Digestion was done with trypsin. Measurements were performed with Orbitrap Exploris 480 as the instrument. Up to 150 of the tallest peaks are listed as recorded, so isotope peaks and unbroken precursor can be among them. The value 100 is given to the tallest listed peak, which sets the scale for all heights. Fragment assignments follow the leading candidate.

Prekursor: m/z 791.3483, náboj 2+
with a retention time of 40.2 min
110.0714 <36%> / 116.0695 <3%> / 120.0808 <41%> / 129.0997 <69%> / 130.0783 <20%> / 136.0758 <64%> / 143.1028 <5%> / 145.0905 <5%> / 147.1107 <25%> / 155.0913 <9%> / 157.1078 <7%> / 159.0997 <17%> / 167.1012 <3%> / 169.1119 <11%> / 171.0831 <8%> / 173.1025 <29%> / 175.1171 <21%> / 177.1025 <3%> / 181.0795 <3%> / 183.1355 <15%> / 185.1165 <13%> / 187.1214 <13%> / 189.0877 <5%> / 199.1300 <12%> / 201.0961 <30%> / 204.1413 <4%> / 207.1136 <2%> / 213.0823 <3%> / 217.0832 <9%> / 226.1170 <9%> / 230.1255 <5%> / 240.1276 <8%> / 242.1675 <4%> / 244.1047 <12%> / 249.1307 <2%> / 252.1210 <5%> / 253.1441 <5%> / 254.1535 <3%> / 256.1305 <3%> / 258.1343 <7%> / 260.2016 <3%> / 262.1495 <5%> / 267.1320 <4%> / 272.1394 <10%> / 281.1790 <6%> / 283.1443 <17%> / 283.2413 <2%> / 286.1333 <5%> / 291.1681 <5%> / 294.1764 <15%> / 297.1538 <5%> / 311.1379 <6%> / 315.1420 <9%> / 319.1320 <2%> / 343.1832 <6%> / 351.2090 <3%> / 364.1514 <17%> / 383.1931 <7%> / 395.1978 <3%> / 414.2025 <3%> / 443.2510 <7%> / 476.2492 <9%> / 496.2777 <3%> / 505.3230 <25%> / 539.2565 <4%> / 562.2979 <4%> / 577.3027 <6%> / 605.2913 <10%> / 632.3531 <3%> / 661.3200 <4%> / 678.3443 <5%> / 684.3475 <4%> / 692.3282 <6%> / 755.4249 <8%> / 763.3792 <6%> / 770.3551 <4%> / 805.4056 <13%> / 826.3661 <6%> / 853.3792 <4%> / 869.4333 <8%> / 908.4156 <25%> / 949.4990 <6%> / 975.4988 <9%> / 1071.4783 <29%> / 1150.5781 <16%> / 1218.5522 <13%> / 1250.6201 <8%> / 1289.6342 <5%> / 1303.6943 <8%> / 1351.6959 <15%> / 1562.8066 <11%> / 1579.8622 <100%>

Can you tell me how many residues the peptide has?
Peptide length = 14 residues.

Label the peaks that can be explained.
147.1107 is y1+, 291.1681 is y3+, 476.2492 is y5+, 605.2913 is y6+, 805.4056 is y8+, 908.4156 is y9+, 1071.4783 is y10+, 1218.5522 is y11+, 364.1514 is b3+, 414.2025 is internal VENA, 120.0808 is F immonium, 136.0758 is Y immonium

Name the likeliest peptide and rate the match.
AEYFYCTVENASGK [confident]

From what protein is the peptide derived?
Ig-like domain-containing protein (AOXY_G30564, A0AAD8FTN5, Acipenser oxyrinchus), residues 89 to 102.

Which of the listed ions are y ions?
y1, y3, y5, y6, y8, y9, y10 and y11.

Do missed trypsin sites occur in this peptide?
No site was missed.

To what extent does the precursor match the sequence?
The calculated m/z is 791.3481, so the error is +0.2 ppm.